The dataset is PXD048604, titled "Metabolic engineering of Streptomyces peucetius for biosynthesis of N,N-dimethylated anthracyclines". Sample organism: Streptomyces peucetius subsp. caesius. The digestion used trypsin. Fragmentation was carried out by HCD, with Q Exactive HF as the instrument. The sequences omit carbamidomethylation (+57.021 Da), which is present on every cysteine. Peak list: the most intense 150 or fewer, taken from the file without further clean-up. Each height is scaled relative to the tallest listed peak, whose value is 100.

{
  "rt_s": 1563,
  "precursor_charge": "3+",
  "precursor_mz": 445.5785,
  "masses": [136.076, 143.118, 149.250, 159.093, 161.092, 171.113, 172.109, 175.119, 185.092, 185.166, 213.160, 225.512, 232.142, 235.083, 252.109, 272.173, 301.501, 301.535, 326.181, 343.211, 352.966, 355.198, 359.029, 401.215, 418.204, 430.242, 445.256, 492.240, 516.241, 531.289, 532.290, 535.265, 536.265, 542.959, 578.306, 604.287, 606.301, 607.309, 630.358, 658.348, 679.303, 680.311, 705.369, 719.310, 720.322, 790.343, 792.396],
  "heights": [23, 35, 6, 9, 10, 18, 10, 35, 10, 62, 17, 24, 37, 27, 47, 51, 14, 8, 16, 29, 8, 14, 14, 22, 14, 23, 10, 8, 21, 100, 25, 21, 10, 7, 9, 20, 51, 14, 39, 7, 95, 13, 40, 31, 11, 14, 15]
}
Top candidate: NHPSVAVVTSPAR
Match probability: 0.99
Modified residues: none
Chemical formula: C57H95N19O18
Monoisotopic mass: 1333.7102 Da
Mass error: +2.6 ppm
Explained intensity: 50%
Backbone bonds with an ion: 8 of 12
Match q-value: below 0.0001
Taxon: Streptomyces peucetius
Measured neutral mass: 1333.714 Da
Fragment matches: 143.118 [int VA-CO], 171.113 [int VA], 172.109 [y3++], 175.119 [y1], 185.092 [int PS], 235.083 [b2-NH3], 252.109 [b2], 326.181 [y3-NH3], 343.211 [y3], 355.198 [int PSVA], 430.242 [y4], 531.289 [y5], 532.290 [y5 isotope], 535.265 [b5], 536.265 [b5 isotope], 578.306 [a6], 606.301 [b6], 607.309 [b6 isotope], 630.358 [y6], 705.369 [b7]